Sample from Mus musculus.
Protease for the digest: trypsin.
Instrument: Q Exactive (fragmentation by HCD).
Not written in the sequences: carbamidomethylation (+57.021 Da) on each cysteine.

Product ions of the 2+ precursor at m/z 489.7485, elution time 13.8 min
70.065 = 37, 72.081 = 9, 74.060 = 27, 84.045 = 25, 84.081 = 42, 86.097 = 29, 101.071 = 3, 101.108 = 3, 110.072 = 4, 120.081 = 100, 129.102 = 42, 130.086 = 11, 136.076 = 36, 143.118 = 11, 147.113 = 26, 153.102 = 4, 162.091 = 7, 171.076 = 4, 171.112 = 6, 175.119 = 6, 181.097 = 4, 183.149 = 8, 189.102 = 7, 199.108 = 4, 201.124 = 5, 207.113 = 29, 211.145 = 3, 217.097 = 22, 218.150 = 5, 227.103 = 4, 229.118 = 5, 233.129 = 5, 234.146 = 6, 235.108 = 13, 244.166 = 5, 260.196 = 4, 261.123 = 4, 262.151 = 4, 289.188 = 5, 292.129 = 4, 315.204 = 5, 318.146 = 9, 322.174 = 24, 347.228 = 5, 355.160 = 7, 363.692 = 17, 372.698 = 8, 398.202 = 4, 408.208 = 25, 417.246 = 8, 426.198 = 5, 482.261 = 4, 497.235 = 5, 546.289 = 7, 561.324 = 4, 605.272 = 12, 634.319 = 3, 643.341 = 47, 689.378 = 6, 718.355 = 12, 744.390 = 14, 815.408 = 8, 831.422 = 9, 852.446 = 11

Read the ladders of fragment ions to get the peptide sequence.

Taking the precursor at m/z 489.7485 with its charge of 2+, we get a neutral mass of 977.482 Da.

The y ions, taken from the C-terminus, build up from water plus a proton (19.018):
y1 147.113: +128.095 = K
y2 218.150: +71.037 = A
y3 289.188: +71.038 = A
y4 417.246: +128.058 = Q
y5 546.289: +129.043 = E
y6 643.341: +97.052 = P
y7 744.390: +101.049 = T
y8 831.422: +87.032 = S
Step from the final y ion to the whole peptide (MH+): 147.07 = F

The matching sequence is FSTPEQAAK, which has a calculated mass of 977.482 Da.

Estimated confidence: very high, 99%
What each peak is: 70.065 imm. P, 74.060 imm. T, 84.045 imm. E-H2O, 84.081 imm. K-NH3, 101.071 imm. Q, 101.108 imm. K, 120.081 imm. F, 129.102 y1-H2O, 130.086 y1-NH3, 147.113 y1, 171.112 int. TP-CO, 181.097 int. TP-H2O, 199.108 int. TP, 201.124 y2-NH3, 207.113 a2, 217.097 b2-H2O, 218.150 y2, 227.103 int. PE, 235.108 b2, 289.188 y3, 318.146 b3-H2O, 322.174 y6++, 355.160 int. PEQ, 363.692 y7-H2O++, 372.698 y7++, 417.246 y4, 426.198 int. PEQA, 497.235 int. PEQAA, 546.289 y5, 643.341 y6, 744.390 y7, 831.422 y8